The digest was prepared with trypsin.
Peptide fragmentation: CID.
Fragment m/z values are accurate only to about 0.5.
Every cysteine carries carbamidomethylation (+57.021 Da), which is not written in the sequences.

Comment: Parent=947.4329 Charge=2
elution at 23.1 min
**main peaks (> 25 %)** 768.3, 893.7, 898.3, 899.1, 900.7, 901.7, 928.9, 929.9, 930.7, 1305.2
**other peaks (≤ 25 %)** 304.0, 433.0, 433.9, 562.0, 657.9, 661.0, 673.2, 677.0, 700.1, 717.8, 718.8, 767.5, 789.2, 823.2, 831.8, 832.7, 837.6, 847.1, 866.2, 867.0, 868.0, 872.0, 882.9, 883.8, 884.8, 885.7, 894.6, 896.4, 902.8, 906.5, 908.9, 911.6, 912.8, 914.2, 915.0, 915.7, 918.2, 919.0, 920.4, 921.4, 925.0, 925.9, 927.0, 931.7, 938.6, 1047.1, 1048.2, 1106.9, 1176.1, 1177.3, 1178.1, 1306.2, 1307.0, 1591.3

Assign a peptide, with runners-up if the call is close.
- TEETKEEEEKVEEER (secure)

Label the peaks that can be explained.
y2 (304.0), y3 (433.0), y4 (562.0), y5 (661.0), b6-H2O (700.1), y12²⁺ (768.3), y6 (789.2), b7 (847.1), y7 (918.2), y7+i (919.0), y8 (1047.1), y9 (1176.1), y9+i (1177.3), y10 (1305.2), y10+i (1306.2)

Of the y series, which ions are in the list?
y2, y3, y4, y5, y6, y7, y8, y9, y10 and y12.

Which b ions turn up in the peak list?
b7.

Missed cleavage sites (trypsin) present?
2 in total, after K5 and K10.